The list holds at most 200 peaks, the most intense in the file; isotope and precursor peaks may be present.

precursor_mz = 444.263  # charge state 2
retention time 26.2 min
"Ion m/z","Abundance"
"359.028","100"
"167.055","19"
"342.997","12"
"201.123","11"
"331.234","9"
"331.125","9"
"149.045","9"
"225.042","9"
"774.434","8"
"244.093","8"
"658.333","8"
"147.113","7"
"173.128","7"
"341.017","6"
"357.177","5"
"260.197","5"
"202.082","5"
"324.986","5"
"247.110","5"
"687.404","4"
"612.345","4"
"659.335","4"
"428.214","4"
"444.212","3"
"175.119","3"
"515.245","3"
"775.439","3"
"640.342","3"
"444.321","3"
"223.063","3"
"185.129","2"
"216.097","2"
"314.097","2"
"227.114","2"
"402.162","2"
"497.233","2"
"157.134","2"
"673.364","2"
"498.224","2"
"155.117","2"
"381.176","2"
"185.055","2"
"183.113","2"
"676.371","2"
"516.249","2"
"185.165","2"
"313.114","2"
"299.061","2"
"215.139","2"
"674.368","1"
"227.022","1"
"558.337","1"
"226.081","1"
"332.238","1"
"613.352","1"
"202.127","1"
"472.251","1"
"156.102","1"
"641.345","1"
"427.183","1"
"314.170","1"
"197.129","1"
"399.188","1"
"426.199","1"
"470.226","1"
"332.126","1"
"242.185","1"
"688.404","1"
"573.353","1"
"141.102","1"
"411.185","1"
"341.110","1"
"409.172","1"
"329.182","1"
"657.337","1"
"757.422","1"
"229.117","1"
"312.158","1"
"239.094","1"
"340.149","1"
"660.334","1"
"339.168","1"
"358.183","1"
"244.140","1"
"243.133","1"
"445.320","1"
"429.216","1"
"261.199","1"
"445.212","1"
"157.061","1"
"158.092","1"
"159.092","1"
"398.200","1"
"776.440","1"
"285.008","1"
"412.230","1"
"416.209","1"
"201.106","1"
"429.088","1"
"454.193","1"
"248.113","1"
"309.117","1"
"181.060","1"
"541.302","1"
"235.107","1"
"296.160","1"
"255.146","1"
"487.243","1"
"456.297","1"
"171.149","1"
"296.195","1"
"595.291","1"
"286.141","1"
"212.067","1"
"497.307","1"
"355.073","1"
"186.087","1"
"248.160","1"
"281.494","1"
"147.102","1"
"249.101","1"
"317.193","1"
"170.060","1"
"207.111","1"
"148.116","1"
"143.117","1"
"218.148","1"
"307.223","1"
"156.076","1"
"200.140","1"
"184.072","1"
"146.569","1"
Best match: LSNEIALK (99%)
Mods: none
Share of listed intensity explained: 17%
Backbone bonds with an ion: 5 of 7
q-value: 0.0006
Protein match: HMG box domain-containing protein (MMYC01_200521, A0A175WGV6)
Residues: 190-197
Taxon: Madurella mycetomatis
Measured neutral mass: 886.511 Da
Residues whose order the peaks leave open: N3-I5
Fragment ions:
- 201.123: b2
- 331.234: y3
- 774.434: y7
- 147.113: y1
- 173.128: a2
- 260.197: y2
- 687.404: y6
- 775.439: y7 M+1
- 183.113: b2-H2O
- 332.238: y3 M+1
- 202.127: b2 M+1
- 427.183: b4-NH3
- 426.199: b4-H2O
- 242.185: y2-H2O
- 688.404: y6 M+1
- 261.199: y2 M+1
- 776.440: y7 M+2
- 148.116: y1 M+1

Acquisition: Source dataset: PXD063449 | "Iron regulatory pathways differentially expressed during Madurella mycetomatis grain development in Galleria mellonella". The sample comes from Madurella mycetomatis. Sample conditions: strain: MM55; material: mycelia; treatment: iron limitation; time: 7 days; medium: iron-deplete yeast nitrogen base with glucose and glutamine, pH 6.5; extract: SDS lysate, FASP tryptic digest. The protease here was trypsin. MS instrument: Q Exactive | fragmentation: HCD.